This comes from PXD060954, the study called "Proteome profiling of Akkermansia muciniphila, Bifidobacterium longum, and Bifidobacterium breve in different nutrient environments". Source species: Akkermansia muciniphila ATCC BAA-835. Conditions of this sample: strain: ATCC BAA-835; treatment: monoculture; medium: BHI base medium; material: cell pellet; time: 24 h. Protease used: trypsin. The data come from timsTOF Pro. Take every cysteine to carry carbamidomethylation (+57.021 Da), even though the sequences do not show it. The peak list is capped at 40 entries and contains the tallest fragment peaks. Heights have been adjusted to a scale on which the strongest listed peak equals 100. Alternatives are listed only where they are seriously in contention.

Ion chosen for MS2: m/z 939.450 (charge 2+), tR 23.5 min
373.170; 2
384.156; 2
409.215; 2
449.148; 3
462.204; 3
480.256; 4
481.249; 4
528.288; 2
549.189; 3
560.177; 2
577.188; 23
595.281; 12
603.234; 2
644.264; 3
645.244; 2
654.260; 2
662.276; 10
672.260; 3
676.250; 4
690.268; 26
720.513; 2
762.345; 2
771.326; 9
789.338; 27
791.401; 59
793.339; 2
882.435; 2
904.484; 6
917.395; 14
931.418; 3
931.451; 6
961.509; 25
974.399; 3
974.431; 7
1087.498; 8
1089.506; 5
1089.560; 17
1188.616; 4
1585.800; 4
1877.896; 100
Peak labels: 409.215 -> y3 +FSR | 480.256 -> y4 +A | 595.281 -> y5 +D | 791.401 -> y7 +PV | 904.484 -> y8 +L | 961.509 -> y9 +G | 481.249 -> y9 2+ | 1089.560 -> y10 +Q | 1188.616 -> y11 +V | 577.188 -> b5 | 690.268 -> b6 +I | 789.338 -> b7 +V | 917.395 -> b8 +Q | 974.431 -> b9 +G | 1087.498 -> b10 +L | 672.260 -> b6-H2O | 771.326 -> b7-H2O | 549.189 -> a5 | 662.276 -> a6 | 1877.896 -> prec
ID: DGGW[Dioxidation]EIVQGLPVDAFSR
Posterior probability: 85%
Chemical formula: C83H124N22O28; Cleavages seen: 9 of 16; Protein: Malate dehydrogenase (mdh, B2UKY5); Protein's organism: Akkermansia muciniphila; Order taken from the database: D1-E5, P11-V12, F15-R17